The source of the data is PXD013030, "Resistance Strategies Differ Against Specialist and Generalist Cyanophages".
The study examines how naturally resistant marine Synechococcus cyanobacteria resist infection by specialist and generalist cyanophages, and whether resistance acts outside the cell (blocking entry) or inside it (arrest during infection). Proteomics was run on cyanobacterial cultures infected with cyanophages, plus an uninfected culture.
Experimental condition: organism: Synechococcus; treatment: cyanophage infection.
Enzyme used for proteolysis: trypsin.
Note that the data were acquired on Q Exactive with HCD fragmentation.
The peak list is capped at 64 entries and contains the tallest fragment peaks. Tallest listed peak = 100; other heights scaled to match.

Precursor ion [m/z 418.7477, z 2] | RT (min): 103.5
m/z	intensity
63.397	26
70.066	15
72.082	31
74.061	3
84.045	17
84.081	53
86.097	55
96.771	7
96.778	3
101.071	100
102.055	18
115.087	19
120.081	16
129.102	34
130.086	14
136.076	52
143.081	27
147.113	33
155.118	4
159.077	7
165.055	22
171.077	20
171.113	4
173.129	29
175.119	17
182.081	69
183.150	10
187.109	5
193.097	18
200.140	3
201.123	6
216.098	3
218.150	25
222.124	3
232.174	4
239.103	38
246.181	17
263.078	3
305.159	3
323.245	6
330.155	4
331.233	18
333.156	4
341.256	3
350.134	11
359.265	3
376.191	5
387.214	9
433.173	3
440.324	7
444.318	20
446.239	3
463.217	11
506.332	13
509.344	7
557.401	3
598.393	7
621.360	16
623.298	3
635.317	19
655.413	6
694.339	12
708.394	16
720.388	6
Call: KLVVSAGY (0.98)
Chemical formula: C39H65N9O11
Theoretical neutral mass: 835.4804 Da
Neutral mass: 835.481 Da
Residues whose order the peaks leave open: L2-V3, S5-A6
Peak labels: 182.081 (y1), 239.103 (y2), 708.394 (y7), 341.256 (b3), 440.324 (b4), 598.393 (b6), 655.413 (b7), 323.245 (b3-H2O), 509.344 (b5-H2O), 216.098 (internal-SAG), 72.082 (V immonium), 84.081 (K-NH3 immonium), 86.097 (L/I immonium), 136.076 (Y immonium)